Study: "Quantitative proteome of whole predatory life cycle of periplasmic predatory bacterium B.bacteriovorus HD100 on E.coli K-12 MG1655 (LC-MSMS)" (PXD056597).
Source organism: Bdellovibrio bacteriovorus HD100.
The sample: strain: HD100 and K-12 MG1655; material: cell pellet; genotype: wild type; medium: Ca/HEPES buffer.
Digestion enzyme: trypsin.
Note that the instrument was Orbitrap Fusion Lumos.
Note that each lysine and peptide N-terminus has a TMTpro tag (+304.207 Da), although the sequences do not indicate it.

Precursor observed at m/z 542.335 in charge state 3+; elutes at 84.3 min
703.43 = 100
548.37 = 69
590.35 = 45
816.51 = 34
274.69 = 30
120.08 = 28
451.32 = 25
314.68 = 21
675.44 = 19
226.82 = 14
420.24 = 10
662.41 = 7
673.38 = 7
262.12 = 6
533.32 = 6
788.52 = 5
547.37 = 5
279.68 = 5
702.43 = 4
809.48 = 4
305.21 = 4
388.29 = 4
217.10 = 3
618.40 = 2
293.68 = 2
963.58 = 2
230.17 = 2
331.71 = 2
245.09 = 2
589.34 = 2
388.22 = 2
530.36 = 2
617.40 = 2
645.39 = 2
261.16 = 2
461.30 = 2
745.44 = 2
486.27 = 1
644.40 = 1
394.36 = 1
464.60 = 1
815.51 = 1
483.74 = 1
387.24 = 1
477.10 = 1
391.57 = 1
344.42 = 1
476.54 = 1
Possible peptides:
1. DLGLIFNPK (almost certain)
Modified residues: only the fixed ones; Calculated monoisotopic mass: 1623.9845 Da; Share of listed intensity explained: 81%; Bonds covered: 8 of 8; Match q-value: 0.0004; Species: Bdellovibrio bacteriovorus; Order taken from the database: none
Fragment ions: y(1) = 451.32; y(2) = 548.37; y(2)²⁺ = 274.69; y(3) = 662.41; y(3)²⁺ = 331.71; y(4) = 809.48; b(1) = 420.24; b(2) = 533.32; b(3) = 590.35; b(4) = 703.43; b(5) = 816.51; b(6) = 963.58; y(2)-H2O = 530.36; y(3)-NH3 = 645.39; a(4) = 675.44; a(5) = 788.52; internal IF = 261.16; internal FN = 262.12; imm. F = 120.08; intact tag = 305.21